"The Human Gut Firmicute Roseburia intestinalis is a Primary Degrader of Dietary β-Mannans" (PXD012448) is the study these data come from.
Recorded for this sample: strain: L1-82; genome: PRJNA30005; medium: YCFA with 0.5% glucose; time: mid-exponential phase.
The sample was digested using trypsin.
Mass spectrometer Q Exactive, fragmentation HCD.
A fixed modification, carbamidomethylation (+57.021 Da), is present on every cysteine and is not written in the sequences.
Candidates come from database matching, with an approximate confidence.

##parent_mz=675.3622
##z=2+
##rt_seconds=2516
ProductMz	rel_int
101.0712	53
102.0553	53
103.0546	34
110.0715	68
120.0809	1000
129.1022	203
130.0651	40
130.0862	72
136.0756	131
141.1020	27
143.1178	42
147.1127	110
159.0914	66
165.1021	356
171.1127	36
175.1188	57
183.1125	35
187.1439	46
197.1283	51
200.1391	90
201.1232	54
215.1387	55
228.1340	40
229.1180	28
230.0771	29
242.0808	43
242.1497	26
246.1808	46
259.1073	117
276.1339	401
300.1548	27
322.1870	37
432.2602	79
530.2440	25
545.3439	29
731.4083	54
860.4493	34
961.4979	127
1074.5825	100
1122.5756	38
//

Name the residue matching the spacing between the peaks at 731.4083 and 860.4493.
Taking the difference yields 129.0410, in agreement with glutamate (E), residue mass 129.0426.

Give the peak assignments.
101.0712 = immonium Q; 102.0553 = immonium E; 120.0809 = immonium F; 129.1022 = y1-H2O; 130.0862 = y1-NH3; 147.1127 = y1; 159.0914 = immonium W; 187.1439 = internal IT-CO; 197.1283 = internal IT-H2O; 215.1387 = internal IT; 242.1497 = internal QI; 246.1808 = y2; 259.1073 = b2-NH3; 276.1339 = b2; 300.1548 = internal GEL; 432.2602 = y3; 545.3439 = y4; 731.4083 = y6; 860.4493 = y7; 961.4979 = y8; 1074.5825 = y9

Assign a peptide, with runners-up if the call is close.
FQITEGELWVK (99%)

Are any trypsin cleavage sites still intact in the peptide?
No missed sites.

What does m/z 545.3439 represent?
Identity of m/z 545.3439: y4 - the last 4 residues (LWVK), charge 1+.